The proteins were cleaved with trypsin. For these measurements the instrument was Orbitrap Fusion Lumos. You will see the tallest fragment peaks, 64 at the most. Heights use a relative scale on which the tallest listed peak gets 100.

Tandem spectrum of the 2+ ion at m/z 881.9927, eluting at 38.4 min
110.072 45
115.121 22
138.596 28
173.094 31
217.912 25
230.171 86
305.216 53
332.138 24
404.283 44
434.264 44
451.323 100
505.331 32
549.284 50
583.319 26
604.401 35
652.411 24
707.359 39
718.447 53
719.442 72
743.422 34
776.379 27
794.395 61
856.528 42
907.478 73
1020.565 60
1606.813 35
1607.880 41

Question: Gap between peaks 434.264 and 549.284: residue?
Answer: It works out to 115.020, which fits aspartate (D) (residue mass 115.027).

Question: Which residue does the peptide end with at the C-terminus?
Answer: K = lysine.

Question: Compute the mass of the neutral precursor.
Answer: The value is 1761.971 Da, the product of (m/z − 1.00728) and 2.

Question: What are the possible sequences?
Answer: [TMTpro]-EDSASLLYEK[TMTpro]
Chance of being right: 99%

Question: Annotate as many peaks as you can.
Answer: 305.216 [tag ion]; 434.264 [b1]; 451.323 [y1]; 549.284 [b2]; 707.359 [b4]; 743.422 [y3]; 776.379 [b5-H2O]; 794.395 [b5]; 856.528 [y4]; 907.478 [b6]; 1020.565 [b7]